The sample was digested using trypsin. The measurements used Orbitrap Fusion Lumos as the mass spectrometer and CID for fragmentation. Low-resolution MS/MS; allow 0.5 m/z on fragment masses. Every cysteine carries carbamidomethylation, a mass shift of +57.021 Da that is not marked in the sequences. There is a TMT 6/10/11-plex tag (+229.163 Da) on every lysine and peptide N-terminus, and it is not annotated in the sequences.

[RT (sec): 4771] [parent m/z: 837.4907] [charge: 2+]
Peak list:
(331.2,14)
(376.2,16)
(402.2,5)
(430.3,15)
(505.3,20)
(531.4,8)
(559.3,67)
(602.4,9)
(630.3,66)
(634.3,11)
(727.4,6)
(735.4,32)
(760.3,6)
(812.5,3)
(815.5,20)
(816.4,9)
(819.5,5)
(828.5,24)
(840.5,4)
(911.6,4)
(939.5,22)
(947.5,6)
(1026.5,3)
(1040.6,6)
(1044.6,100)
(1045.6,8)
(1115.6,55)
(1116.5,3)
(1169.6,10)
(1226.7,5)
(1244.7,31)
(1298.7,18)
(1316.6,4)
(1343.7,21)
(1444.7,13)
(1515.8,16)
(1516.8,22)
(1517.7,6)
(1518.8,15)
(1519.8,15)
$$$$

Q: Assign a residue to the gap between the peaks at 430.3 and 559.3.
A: Gap: 129.0 | Match: glutamate (E) | Residue mass: 129.0

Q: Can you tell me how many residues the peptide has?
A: The peptide is 11 residues long.

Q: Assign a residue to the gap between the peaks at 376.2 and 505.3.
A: The gap comes to 129.1. The residue that fits is glutamate (E), residue mass 129.0.

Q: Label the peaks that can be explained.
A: 1044.6 is y7+, 559.3 is b3+, 630.3 is b4+, 1115.6 is y8+, 735.4 is y4+, 1244.7 is y9+, 828.5 is precursor-H2O++, 939.5 is b7+, 1343.7 is y10+, 505.3 is y2+, 1298.7 is b10+, 376.2 is y1+, 430.3 is b2+, 331.2 is b1+, 634.3 is y3+, 1169.6 is b9+, 602.4 is a4+, 1045.6 is y7+ isotope, 531.4 is a3+, 1040.6 is b8+, 947.5 is y6+, 727.4 is b5+, 402.2 is a2+, 1226.7 is y9-H2O+, 840.5 is b6+, 911.6 is a7+, 812.5 is a6+, 1116.5 is y8+ isotope, 1026.5 is y7-H2O+

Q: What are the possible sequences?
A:
* TVEAPLVTEEK, 0.99

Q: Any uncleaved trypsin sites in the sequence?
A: Missed cleavages: none.

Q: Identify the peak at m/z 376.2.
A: Identity of m/z 376.2: y1+ - the last residue (K), charge 1+.